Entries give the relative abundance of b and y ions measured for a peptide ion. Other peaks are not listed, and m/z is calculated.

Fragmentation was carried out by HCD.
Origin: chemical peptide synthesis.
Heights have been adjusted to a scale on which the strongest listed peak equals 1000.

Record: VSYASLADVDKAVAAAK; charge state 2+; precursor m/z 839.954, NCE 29
mz: 147.113, int: 150 <y1>
mz: 187.108, int: 100 <b2>
mz: 218.150, int: 250 <y2>
mz: 289.187, int: 170 <y3>
mz: 350.171, int: 210 <b3>
mz: 360.224, int: 260 <y4>
mz: 421.208, int: 200 <b4>
mz: 459.293, int: 90 <y5>
mz: 508.240, int: 80 <b5>
mz: 529.796, int: 50 <y11++>
mz: 530.330, int: 120 <y6>
mz: 586.338, int: 100 <y12++>
mz: 610.812, int: 50 <b12++>
mz: 621.324, int: 80 <b6>
mz: 629.854, int: 370 <y13++>
mz: 658.425, int: 190 <y7>
mz: 660.346, int: 20 <b13++>
mz: 665.372, int: 330 <y14++>
mz: 692.361, int: 50 <b7>
mz: 695.864, int: 40 <b14++>
mz: 731.383, int: 10 <b15++>
mz: 746.904, int: 550 <y15++>
mz: 773.452, int: 230 <y8>
mz: 790.420, int: 430 <y16++>
mz: 807.388, int: 90 <b8>
mz: 872.520, int: 220 <y9>
mz: 906.457, int: 20 <b9>
mz: 987.547, int: 610 <y10>
mz: 1021.484, int: 40 <b10>
mz: 1058.584, int: 1000 <y11>
mz: 1171.668, int: 360 <y12>
mz: 1220.616, int: 110 <b12>
mz: 1258.700, int: 540 <y13>
mz: 1319.684, int: 120 <b13>
mz: 1329.737, int: 230 <y14>
mz: 1390.721, int: 70 <b14>
mz: 1461.758, int: 60 <b15>
mz: 1492.801, int: 50 <y15>
mz: 1532.796, int: 50 <b16>

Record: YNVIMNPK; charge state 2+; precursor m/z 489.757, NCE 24
mz: 147.113, int: 20 <y1>
mz: 244.166, int: 180 <y2>
mz: 278.114, int: 1000 <b2>
mz: 351.204, int: 30 <y6++>
mz: 358.208, int: 120 <y3>
mz: 377.182, int: 270 <b3>
mz: 408.226, int: 20 <y7++>
mz: 489.249, int: 870 <y4>
mz: 602.333, int: 850 <y5>
mz: 701.401, int: 860 <y6>
mz: 815.444, int: 260 <y7>

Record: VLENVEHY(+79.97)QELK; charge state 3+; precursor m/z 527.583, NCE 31
mz: 147.113, int: 200 <y1>
mz: 213.160, int: 210 <b2>
mz: 260.197, int: 220 <y2>
mz: 389.239, int: 20 <y3>
mz: 449.197, int: 70 <y6++>
mz: 513.718, int: 30 <y7++>
mz: 517.298, int: 20 <y4>
mz: 563.252, int: 130 <y8++>
mz: 620.274, int: 340 <y9++>
mz: 684.795, int: 590 <y10++>
mz: 741.337, int: 1000 <y11++>
mz: 760.328, int: 120 <y5>
mz: 897.387, int: 200 <y6>
mz: 1026.429, int: 70 <y7>

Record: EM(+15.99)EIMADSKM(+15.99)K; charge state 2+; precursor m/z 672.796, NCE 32
mz: 147.113, int: 111 <y1>
mz: 277.085, int: 333 <b2>
mz: 294.148, int: 293 <y2>
mz: 406.128, int: 313 <b3>
mz: 413.694, int: 51 <y7++>
mz: 422.243, int: 81 <y3>
mz: 470.236, int: 61 <y8++>
mz: 509.275, int: 323 <y4>
mz: 519.212, int: 131 <b4>
mz: 534.757, int: 61 <y9++>
mz: 608.275, int: 81 <y10++>
mz: 624.302, int: 263 <y5>
mz: 695.339, int: 545 <y6>
mz: 826.380, int: 1000 <y7>
mz: 939.464, int: 252 <y8>
mz: 1068.506, int: 344 <y9>
mz: 1198.479, int: 30 <b10>

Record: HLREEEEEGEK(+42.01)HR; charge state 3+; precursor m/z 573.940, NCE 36
mz: 175.119, int: 420 <y1>
mz: 241.645, int: 70 <y3++>
mz: 251.150, int: 190 <b2>
mz: 312.178, int: 280 <y2>
mz: 333.172, int: 350 <b5++>
mz: 334.677, int: 270 <y5++>
mz: 397.693, int: 420 <b6++>
mz: 462.215, int: 490 <b7++>
mz: 482.283, int: 410 <y3>
mz: 526.736, int: 280 <b8++>
mz: 555.247, int: 70 <b9++>
mz: 611.326, int: 110 <y4>
mz: 668.347, int: 930 <y5>
mz: 735.334, int: 240 <y11++>
mz: 773.350, int: 60 <b12++>
mz: 791.876, int: 1000 <y12++>
mz: 794.379, int: 320 <b6>
mz: 797.390, int: 540 <y6>
mz: 923.422, int: 320 <b7>
mz: 926.433, int: 170 <y7>

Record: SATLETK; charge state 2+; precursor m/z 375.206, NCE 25
mz: 147.113, int: 50 <y1>
mz: 159.076, int: 370 <b2>
mz: 245.647, int: 10 <y4++>
mz: 248.160, int: 300 <y2>
mz: 260.124, int: 50 <b3>
mz: 296.171, int: 60 <y5++>
mz: 331.690, int: 10 <y6++>
mz: 377.203, int: 160 <y3>
mz: 490.287, int: 250 <y4>
mz: 591.335, int: 1000 <y5>
mz: 662.372, int: 120 <y6>

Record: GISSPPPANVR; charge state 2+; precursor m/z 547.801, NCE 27
mz: 171.113, int: 110 <b2>
mz: 258.145, int: 40 <b3>
mz: 327.190, int: 30 <y6++>
mz: 345.177, int: 30 <b4>
mz: 375.716, int: 1000 <y7++>
mz: 419.233, int: 70 <y8++>
mz: 442.230, int: 10 <b5>
mz: 539.282, int: 30 <b6>
mz: 556.320, int: 70 <y5>
mz: 653.373, int: 270 <y6>
mz: 750.426, int: 600 <y7>
mz: 837.458, int: 90 <y8>
mz: 924.490, int: 160 <y9>

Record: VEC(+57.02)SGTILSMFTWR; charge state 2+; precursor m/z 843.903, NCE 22
mz: 175.119, int: 162 <y1>
mz: 229.118, int: 182 <b2>
mz: 361.198, int: 172 <y2>
mz: 389.149, int: 323 <b3>
mz: 462.246, int: 232 <y3>
mz: 476.181, int: 81 <b4>
mz: 533.202, int: 81 <b5>
mz: 609.314, int: 313 <y4>
mz: 634.250, int: 172 <b6>
mz: 729.847, int: 798 <y12++>
mz: 740.355, int: 283 <y5>
mz: 747.334, int: 313 <b7>
mz: 794.368, int: 141 <y13++>
mz: 827.387, int: 1000 <y6>
mz: 860.418, int: 313 <b8>
mz: 940.471, int: 990 <y7>
mz: 947.450, int: 71 <b9>
mz: 1053.555, int: 344 <y8>
mz: 1078.491, int: 61 <b10>
mz: 1154.603, int: 182 <y9>
mz: 1211.624, int: 232 <y10>
mz: 1225.559, int: 30 <b11>
mz: 1298.656, int: 283 <y11>
mz: 1326.607, int: 20 <b12>
mz: 1458.687, int: 101 <y12>